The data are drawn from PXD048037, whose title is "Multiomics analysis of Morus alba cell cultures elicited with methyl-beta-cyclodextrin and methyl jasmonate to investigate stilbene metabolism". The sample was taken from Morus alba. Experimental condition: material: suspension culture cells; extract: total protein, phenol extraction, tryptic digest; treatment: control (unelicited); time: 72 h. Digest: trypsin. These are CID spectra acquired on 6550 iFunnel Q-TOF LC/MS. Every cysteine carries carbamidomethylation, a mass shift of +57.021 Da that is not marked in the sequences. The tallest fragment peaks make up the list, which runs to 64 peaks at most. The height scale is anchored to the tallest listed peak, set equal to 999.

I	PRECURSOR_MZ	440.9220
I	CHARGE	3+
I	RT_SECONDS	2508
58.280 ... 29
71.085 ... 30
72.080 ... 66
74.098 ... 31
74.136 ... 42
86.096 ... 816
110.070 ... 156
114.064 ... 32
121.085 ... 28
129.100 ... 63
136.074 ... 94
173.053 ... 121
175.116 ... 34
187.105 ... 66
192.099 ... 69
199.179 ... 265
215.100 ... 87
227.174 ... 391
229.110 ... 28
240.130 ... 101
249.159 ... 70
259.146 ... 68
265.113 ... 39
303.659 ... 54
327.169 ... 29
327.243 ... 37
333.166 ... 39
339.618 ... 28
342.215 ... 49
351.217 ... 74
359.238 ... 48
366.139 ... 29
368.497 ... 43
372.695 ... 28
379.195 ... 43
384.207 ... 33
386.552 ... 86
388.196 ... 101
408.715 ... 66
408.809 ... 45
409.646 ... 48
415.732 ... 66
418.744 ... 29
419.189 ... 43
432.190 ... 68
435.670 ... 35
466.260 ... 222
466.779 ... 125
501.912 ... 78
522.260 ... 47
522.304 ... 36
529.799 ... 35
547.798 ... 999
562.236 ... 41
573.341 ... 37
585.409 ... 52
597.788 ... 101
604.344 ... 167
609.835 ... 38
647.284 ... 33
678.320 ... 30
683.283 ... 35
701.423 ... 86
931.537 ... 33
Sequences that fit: {"ILYTEKDVLAR": "99%"}
Mods: none
Theoretical neutral mass: 1319.7449 Da
Backbone bonds with an ion: 8 of 10
Protein match: Ureidoglycolate hydrolase (L484_016363, W9QEA9)
Residues: 84-94
Order not fixed by the main ion series: D7-V8, L9-A10
Annotation: 72.080 = immonium V, 86.096 = immonium L/I, 136.074 = immonium Y, 175.116 = y1, 187.105 = internal-DV-CO, 199.179 = a2, 215.100 = internal-DV, 227.174 = b2, 342.215 = y3-NH3, 351.217 = y6²⁺, 359.238 = y3, 415.732 = y7²⁺, 466.260 = y8²⁺, 529.799 = b9-NH3²⁺, 547.798 = y9²⁺, 573.341 = y5, 604.344 = y10²⁺, 701.423 = y6, 931.537 = y8